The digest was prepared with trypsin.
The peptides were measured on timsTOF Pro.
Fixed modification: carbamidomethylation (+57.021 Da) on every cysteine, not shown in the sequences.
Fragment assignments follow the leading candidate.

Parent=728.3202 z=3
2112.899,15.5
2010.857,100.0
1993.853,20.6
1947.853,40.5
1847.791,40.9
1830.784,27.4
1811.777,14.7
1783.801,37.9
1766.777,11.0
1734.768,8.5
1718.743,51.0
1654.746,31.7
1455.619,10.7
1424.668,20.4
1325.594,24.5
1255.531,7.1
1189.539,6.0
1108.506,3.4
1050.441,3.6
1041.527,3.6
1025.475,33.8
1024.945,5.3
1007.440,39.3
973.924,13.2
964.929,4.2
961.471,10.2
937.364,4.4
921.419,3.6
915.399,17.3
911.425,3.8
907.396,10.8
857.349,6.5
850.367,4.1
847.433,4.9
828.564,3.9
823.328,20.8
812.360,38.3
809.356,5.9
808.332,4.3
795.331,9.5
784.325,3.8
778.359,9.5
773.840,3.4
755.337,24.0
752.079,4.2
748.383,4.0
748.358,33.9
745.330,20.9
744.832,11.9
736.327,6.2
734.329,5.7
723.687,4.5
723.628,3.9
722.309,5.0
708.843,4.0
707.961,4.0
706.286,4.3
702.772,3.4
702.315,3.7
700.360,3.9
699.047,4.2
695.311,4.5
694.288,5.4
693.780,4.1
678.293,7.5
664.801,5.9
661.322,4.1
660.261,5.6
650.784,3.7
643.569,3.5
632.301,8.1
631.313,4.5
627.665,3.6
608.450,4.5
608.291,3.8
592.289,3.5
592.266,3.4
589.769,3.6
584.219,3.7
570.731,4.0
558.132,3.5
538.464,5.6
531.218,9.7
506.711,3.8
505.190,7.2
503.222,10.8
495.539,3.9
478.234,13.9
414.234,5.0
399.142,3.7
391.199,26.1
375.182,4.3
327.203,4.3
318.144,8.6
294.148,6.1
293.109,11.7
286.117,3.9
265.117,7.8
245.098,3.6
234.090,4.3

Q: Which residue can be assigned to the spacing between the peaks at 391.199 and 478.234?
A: A difference of 87.035 is observed; it matches serine (S), residue mass 87.032.

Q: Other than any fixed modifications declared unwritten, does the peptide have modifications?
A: Affirmative: oxidation on M17.

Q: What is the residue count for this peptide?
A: 18 residues long.

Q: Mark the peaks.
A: y2+ 294.148 | y3+ 391.199 | y4+ 478.234 | y5+ 592.266 | y6+ 755.337 | y7+ 812.360 | y8+ 911.425 | y9+ 1025.475 | y11+ 1325.594 | y12++ 744.832 | y13++ 809.356 | y14+ 1718.743 | y15+ 1847.791 | y16+ 2010.857 | y3-CH4SO+ 327.203 | y4-CH4SO+ 414.234 | y7-CH4SO+ 748.358 | y7-NH3+ 795.331 | y8-CH4SO+ 847.433 | y9-CH4SO+ 961.471 | y12-CH4SO+ 1424.668 | y12-NH3++ 736.327 | y14-CH4SO+ 1654.746 | y15-CH4SO+ 1783.801 | y15-NH3+ 1830.784 | y15-H2O++ 915.399 | y16-NH3+ 1993.853 | b3-H2O+ 318.144 | b9-H2O++ 570.731 | b12-NH3++ 706.286 | parent-H2O+++ 722.309 | int TY 265.117 | int TEYH 531.218 | y12++ iso1 745.330

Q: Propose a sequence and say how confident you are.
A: {"ATYETEYHYNVGYNSPM[Oxidation]K": 0.99}

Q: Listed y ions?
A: y2, y3, y4, y5, y6, y7, y8, y9, y11, y12, y13, y14, y15 and y16.